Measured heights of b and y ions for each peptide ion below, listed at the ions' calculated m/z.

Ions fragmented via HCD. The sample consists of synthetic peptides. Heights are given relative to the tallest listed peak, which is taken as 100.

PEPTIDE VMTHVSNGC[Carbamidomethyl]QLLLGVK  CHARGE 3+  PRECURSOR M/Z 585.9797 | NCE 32
[147.113, 100] "y1"
[231.116, 41] "b2"
[235.115, 21] "b4++"
[246.181, 14] "y2"
[265.189, 8] "y5++"
[303.203, 54] "y3"
[332.164, 6] "b3"
[413.697, 19] "b8++"
[416.287, 52] "y4"
[465.776, 10] "y8++"
[469.223, 40] "b4"
[529.371, 70] "y5"
[557.742, 9] "b10++"
[568.291, 87] "b5"
[642.455, 68] "y6"
[712.888, 1] "y13++"
[763.411, 13] "y14++"
[769.366, 7] "b7"
[770.513, 13] "y7"
[826.388, 14] "b8"
[828.932, 9] "y15++"
[986.418, 11] "b9"

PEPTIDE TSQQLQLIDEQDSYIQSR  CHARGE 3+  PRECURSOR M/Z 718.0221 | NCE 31
[175.119, 37] "y1"
[189.087, 7] "b2"
[252.150, 1] "y4++"
[262.151, 41] "y2"
[317.146, 9] "b3"
[333.682, 2] "y5++"
[390.210, 68] "y3"
[445.204, 33] "b4"
[503.294, 71] "y4"
[558.288, 33] "b5"
[620.776, 1] "y10++"
[666.357, 61] "y5"
[677.318, 3] "y11++"
[686.347, 37] "b6"
[733.860, 1] "y12++"
[753.389, 98] "y6"
[799.431, 39] "b7"
[854.431, 1] "y14++"
[868.416, 100] "y7"
[912.515, 8] "b8"
[996.474, 39] "y8"
[1027.542, 5] "b9"
[1125.517, 26] "y9"
[1240.544, 50] "y10"
[1353.628, 11] "y11"
[1466.712, 2] "y12"
[1486.702, 2] "b13"

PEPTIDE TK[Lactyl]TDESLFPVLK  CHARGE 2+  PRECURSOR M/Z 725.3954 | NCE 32
[147.113, 37] "y1"
[260.197, 26] "y2"
[302.171, 100] "b2"
[359.265, 1] "y3"
[403.219, 26] "b3"
[424.206, 3] "b7++"
[456.318, 92] "y4"
[518.246, 8] "b4"
[524.290, 3] "y9++"
[603.386, 22] "y5"
[647.288, 4] "b5"
[652.343, 2] "b11++"
[674.872, 2] "y11++"
[716.471, 11] "y6"
[803.503, 15] "y7"
[847.404, 3] "b7"
[932.545, 9] "y8"
[994.473, 3] "b8"
[1047.572, 22] "y9"
[1091.526, 1] "b9"
[1148.620, 82] "y10"
[1190.594, 1] "b10"
[1348.736, 1] "y11"

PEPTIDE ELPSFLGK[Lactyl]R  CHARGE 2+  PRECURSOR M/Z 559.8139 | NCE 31
[175.119, 21] "y1"
[243.134, 14] "b2"
[273.174, 2] "y4++"
[346.708, 2] "y5++"
[375.235, 2] "y2"
[390.224, 1] "y6++"
[427.219, 1] "b4"
[432.257, 39] "y3"
[438.751, 100] "y7++"
[495.293, 1] "y8++"
[545.341, 30] "y4"
[574.287, 1] "b5"
[692.409, 49] "y5"
[744.393, 1] "b7"
[779.441, 44] "y6"
[876.494, 68] "y7"

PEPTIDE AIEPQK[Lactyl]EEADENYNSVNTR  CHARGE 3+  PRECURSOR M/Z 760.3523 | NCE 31
[175.119, 77] "y1"
[185.128, 100] "b2"
[276.167, 19] "y2"
[288.659, 1] "y5++"
[314.171, 24] "b3"
[370.203, 3] "b6++"
[390.210, 59] "y3"
[411.224, 2] "b4"
[434.724, 1] "b7++"
[489.278, 45] "y4"
[539.282, 14] "b5"
[576.310, 79] "y5"
[592.278, 3] "b10++"
[656.799, 2] "b11++"
[690.353, 98] "y6"
[713.820, 3] "b12++"
[739.398, 14] "b6"
[795.352, 5] "b13++"
[852.373, 9] "b14++"
[853.416, 48] "y7"
[868.441, 19] "b7"
[934.917, 3] "y15++"
[967.459, 34] "y8"
[983.443, 13] "y16++"
[997.484, 8] "b8"
[1068.521, 11] "b9"
[1096.502, 13] "y9"
[1183.548, 4] "b10"
[1211.529, 9] "y10"
[1282.566, 7] "y11"
[1312.590, 1] "b11"
[1411.608, 2] "y12"
[1426.633, 3] "b12"
[1540.651, 1] "y13"

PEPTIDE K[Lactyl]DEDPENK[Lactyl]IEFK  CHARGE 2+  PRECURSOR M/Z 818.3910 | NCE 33
[147.113, 12] "y1"
[294.181, 23] "y2"
[316.150, 55] "b2"
[423.224, 13] "y3"
[445.193, 29] "b3"
[536.308, 13] "y4"
[538.785, 9] "y8++"
[550.741, 3] "b8++"
[560.220, 33] "b4"
[736.424, 7] "y5"
[786.315, 3] "b6"
[850.467, 14] "y6"
[900.358, 6] "b7"
[979.509, 8] "y7"
[1076.562, 100] "y8"
[1100.474, 8] "b8"
[1191.589, 18] "y9"
[1320.632, 18] "y10"
[1435.659, 16] "y11"

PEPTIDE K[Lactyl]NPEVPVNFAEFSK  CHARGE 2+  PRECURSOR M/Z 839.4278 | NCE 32
[147.113, 9] "y1"
[234.145, 6] "y2"
[315.166, 92] "b2"
[381.213, 8] "y3"
[412.219, 6] "b3"
[418.729, 1] "b7++"
[510.256, 6] "y4"
[519.766, 5] "y9++"
[541.262, 25] "b4"
[549.285, 1] "b9++"
[569.301, 10] "y10++"
[581.293, 11] "y5"
[584.803, 1] "b10++"
[640.330, 12] "b5"
[682.348, 5] "y12++"
[722.859, 1] "b12++"
[728.361, 7] "y6"
[737.383, 3] "b6"
[766.375, 3] "b13++"
[842.404, 10] "y7"
[941.473, 6] "y8"
[950.494, 1] "b8"
[1038.526, 100] "y9"
[1137.594, 21] "y10"
[1266.636, 6] "y11"
[1363.689, 34] "y12"
[1477.732, 1] "y13"